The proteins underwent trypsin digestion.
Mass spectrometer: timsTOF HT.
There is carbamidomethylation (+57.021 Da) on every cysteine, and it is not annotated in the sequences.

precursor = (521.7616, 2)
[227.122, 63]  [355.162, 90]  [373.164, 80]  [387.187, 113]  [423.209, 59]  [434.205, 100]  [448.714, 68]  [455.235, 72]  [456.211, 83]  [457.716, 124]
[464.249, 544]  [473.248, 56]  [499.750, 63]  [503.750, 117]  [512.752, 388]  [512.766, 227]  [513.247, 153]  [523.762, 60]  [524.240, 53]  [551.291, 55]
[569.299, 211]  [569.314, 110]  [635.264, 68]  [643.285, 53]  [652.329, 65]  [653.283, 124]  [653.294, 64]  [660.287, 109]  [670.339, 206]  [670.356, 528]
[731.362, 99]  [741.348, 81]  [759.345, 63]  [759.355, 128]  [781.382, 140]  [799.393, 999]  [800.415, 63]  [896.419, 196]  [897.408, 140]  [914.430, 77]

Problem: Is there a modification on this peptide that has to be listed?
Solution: Modifications to report: none.

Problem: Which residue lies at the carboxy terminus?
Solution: Lysine, K.

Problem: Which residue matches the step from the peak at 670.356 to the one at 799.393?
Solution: They sit 129.037 apart, and that matches glutamate (E) (residue mass 129.043).

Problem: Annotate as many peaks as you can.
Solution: 569.299 = y(5) | 670.356 = y(6) | 799.393 = y(7) | 464.249 = y(8)^2 | 660.287 = b(6) | 759.355 = b(7) | 896.419 = b(8) | 448.714 = b(8)^2 | 551.291 = y(5)-H2O | 652.329 = y(6)-H2O | 781.382 = y(7)-H2O | 455.235 = y(8)-H2O^2 | 355.162 = b(3)-H2O | 456.211 = b(4)-H2O | 741.348 = b(7)-H2O | 731.362 = a(7) | 512.752 = p-H2O^2 | 513.247 = p-NH3^2 | 387.187 = internal TGEV

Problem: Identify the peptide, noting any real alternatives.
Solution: DKETGEVHK
Confidence: 99%
Other candidates: none

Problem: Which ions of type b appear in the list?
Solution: b6, b7 and b8.

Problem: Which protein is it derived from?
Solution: pyruvate synthase (NEF87_002875, A0ABY6HSU5), residues 310 to 318.

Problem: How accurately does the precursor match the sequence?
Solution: Theory gives m/z 521.7618; the error is then -0.4 ppm.

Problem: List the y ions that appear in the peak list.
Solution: y5, y6, y7 and y8.